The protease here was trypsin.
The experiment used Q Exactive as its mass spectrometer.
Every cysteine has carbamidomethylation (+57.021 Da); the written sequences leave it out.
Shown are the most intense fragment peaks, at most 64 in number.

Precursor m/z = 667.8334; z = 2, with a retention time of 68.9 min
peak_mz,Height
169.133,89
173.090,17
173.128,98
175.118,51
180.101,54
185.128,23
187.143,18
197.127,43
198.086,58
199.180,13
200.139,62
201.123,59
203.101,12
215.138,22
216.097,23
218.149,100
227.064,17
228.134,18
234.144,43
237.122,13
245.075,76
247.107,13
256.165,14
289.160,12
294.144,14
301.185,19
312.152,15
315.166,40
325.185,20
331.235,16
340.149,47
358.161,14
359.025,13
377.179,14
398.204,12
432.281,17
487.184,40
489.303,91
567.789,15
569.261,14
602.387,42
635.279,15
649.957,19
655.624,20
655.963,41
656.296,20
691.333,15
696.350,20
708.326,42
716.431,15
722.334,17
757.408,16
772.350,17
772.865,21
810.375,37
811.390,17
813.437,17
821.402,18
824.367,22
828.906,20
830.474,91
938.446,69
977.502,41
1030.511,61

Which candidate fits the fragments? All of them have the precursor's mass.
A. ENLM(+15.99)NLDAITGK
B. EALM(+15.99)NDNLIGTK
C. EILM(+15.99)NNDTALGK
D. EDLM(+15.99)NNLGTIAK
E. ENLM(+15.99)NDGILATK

D, EDLM(+15.99)NNLGTIAK.

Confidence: 99%
Marked peaks:
* 218.149 = y2
* 489.303 = y5
* 830.474 = y8
* 245.075 = b2
* 200.139 = y2-H2O
* 201.123 = y2-NH3
* 340.149 = b3-H2O
* 602.387 = y6
* 977.502 = y9
* 487.184 = b4-H2O
* 813.437 = y8-NH3
* 432.281 = y4
* 227.064 = b2-H2O
* 331.235 = y3
* 716.431 = y7
* 358.161 = b3